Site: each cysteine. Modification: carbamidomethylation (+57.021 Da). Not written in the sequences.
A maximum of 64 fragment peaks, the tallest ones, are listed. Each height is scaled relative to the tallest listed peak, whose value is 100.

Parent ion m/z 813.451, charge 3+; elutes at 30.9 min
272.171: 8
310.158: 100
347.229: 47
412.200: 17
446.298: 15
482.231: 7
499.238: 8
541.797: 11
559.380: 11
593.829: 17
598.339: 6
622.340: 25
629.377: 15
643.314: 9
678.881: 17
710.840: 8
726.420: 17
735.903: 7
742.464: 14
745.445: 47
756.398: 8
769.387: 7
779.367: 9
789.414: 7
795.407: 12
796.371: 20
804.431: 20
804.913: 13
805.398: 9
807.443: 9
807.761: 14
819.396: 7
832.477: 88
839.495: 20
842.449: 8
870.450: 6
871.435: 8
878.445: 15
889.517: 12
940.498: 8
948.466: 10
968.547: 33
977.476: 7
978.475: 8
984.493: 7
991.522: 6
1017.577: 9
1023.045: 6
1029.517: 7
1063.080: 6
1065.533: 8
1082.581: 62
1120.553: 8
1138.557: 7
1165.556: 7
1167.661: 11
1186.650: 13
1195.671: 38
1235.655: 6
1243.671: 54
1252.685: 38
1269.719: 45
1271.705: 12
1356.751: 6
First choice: VILREDIENLGK[Biotin]SGELVTVK 90%
Intensity explained: 54%
Source protein: Large ribosomal subunit protein bL9 (rplI, Q1D289)
Protein positions: 3-22
Protein's organism: Myxococcus xanthus
Precursor neutral mass: 2437.331 Da
Order not fixed by the main ion series: V1-D6, G14-E15, T18-K20
Assigned peaks:
272.171: 8 [n/a]
310.158: 100 [n/a]
347.229: 47 [y3+]
412.200: 17 [int(GK[Biotin])]
446.298: 15 [y4+]
482.231: 7 [n/a]
499.238: 8 [n/a]
541.797: 11 [b9++]
559.380: 11 [y5+]
593.829: 17 [y9++]
598.339: 6 [b10++]
622.340: 25 [y10++]
629.377: 15 [n/a]
643.314: 9 [n/a]
678.881: 17 [y11++]
710.840: 8 [n/a]
726.420: 17 [b6+]
735.903: 7 [y12++]
742.464: 14 [n/a]
745.445: 47 [y7+]
756.398: 8 [n/a]
769.387: 7 [n/a]
779.367: 9 [n/a]
789.414: 7 [n/a]
795.407: 12 [n/a]
796.371: 20 [n/a]
804.431: 20 [n/a]
804.913: 13 [n/a]
805.398: 9 [n/a]
807.443: 9 [parent-H2O+++]
807.761: 14 [n/a]
819.396: 7 [n/a]
832.477: 88 [y8+]
839.495: 20 [b7+]
842.449: 8 [n/a]
870.450: 6 [n/a]
871.435: 8 [n/a]
878.445: 15 [n/a]
889.517: 12 [n/a]
940.498: 8 [n/a]
948.466: 10 [n/a]
968.547: 33 [b8+]
977.476: 7 [n/a]
978.475: 8 [n/a]
984.493: 7 [n/a]
991.522: 6 [n/a]
1017.577: 9 [n/a]
1023.045: 6 [n/a]
1029.517: 7 [n/a]
1063.080: 6 [n/a]
1065.533: 8 [n/a]
1082.581: 62 [b9+]
1120.553: 8 [n/a]
1138.557: 7 [n/a]
1165.556: 7 [n/a]
1167.661: 11 [n/a]
1186.650: 13 [y9+]
1195.671: 38 [b10+]
1235.655: 6 [b11-NH3+]
1243.671: 54 [y10+]
1252.685: 38 [b11+]
1269.719: 45 [n/a]
1271.705: 12 [n/a]
1356.751: 6 [y11+]

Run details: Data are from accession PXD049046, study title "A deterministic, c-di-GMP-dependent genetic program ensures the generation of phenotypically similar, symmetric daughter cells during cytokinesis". The biological material was derived from Myxococcus xanthus. Conditions of this sample: material: cells; treatment: biotin 100 µM and cephalexin 35 µg/ml; time: 4 h; medium: 1% CTT liquid medium; extract: streptavidin enrichment of biotinylated proteins, on-bead tryptic digest. Protein digestion was performed with trypsin. The instrument was Orbitrap Exploris 480, and the fragmentation method was HCD.